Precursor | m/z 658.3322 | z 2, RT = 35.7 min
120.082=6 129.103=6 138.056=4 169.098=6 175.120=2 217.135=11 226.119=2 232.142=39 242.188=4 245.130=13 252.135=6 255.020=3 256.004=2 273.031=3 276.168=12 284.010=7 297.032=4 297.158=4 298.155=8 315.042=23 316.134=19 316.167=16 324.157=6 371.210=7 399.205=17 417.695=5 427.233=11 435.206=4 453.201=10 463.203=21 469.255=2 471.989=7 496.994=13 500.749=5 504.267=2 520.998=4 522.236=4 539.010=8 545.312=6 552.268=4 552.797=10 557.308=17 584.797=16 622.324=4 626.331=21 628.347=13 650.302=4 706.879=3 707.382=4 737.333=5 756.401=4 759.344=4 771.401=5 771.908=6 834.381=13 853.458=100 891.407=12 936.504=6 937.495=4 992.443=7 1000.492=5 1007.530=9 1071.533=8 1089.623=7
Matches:
1. FPAM[+15.9949]PQAPIDGR	99%
Mods: oxidation on M4 | Chemical formula: C58H90N16O17S | Calculated mass: 1314.6391 Da | Explained intensity: 63% | Order taken from the database: P8-D10
Annotated peaks:
| m/z | ion |
|---|---|
| 120.082 | imm. F |
| 169.098 | int. PA |
| 175.120 | y(1) |
| 217.135 | a(2) |
| 226.119 | int. PQ |
| 232.142 | y(2) |
| 245.130 | b(2) |
| 297.158 | int. PQA |
| 298.155 | b(3)-H2O |
| 316.134 | int. PAM[+15.9949] |
| 316.167 | b(3) |
| 399.205 | b(4)-CH4SO |
| 427.233 | y(8)²⁺ |
| 435.206 | a(4) |
| 463.203 | b(4) |
| 500.749 | y(9)²⁺ |
| 552.797 | y(11)-CH4SO²⁺ |
| 557.308 | y(5) |
| 584.797 | y(11)²⁺ |
| 622.324 | int. PQAPID |
| 626.331 | prec-CH4SO²⁺ |
| 628.347 | y(6) |
| 756.401 | y(7) |
| 853.458 | y(8) |
| 1000.492 | y(9) |
| 1007.530 | y(10)-CH4SO |
| 1071.533 | y(10) |

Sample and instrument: This sample is of Homo sapiens origin. Note that fragmentation was by HCD.